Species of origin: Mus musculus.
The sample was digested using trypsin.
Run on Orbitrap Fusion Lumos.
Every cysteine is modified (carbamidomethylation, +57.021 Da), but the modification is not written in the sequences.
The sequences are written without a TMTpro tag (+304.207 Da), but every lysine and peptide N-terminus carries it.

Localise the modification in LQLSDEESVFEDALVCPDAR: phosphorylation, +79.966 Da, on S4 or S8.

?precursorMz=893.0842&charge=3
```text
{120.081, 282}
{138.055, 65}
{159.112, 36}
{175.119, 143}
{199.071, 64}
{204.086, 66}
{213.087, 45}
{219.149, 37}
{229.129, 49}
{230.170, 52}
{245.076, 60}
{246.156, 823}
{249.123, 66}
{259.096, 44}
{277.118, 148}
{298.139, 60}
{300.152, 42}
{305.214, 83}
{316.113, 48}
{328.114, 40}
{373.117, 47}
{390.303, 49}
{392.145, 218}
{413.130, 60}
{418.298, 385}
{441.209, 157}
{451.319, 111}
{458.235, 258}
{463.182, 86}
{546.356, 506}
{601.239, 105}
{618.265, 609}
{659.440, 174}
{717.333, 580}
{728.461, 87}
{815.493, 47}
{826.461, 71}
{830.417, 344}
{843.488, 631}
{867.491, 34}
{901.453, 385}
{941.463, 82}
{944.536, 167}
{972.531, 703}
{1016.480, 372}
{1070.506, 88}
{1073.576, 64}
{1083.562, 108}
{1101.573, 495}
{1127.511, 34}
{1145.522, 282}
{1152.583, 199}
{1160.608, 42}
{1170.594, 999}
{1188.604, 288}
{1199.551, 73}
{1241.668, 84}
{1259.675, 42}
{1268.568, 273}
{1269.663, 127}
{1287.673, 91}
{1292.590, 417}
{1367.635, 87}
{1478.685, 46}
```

ion(s): b5 at 941.463, b6 at 1070.506 and b7 at 1199.551 | fits: S4 | does not fit: S8. The peptide is LQLS(+79.97)DEESVFEDALVCPDAR; the site is S4.

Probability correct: 0.99
Peak labels: 120.081 is imm F, 175.119 is y1, 213.087 is internal-PD, 229.129 is y2-NH3, 245.076 is internal-DE, 246.156 is y2, 249.123 is internal-FE-CO, 277.118 is internal-FE, 300.152 is internal-DAL, 305.214 is cleaved tag, 316.113 is internal-EDA, 373.117 is internal-CPD, 390.303 is a1, 392.145 is internal-FED, 418.298 is b1, 441.209 is y4-NH3, 458.235 is y4, 463.182 is internal-FEDA, 546.356 is b2, 601.239 is y5-NH3, 618.265 is y5, 659.440 is b3, 717.333 is y6, 728.461 is b4-H3PO4, 830.417 is y7, 843.488 is b5-H3PO4, 901.453 is y8, 941.463 is b5, 972.531 is b6-H3PO4, 1016.480 is y9, 1070.506 is b6, 1101.573 is b7-H3PO4, 1127.511 is y10-H2O, 1145.522 is y10, 1188.604 is b8-H3PO4, 1199.551 is b7, 1268.568 is b8-H2O, 1287.673 is b9-H3PO4, 1292.590 is y11, 1367.635 is b9-H2O, 1478.685 is y13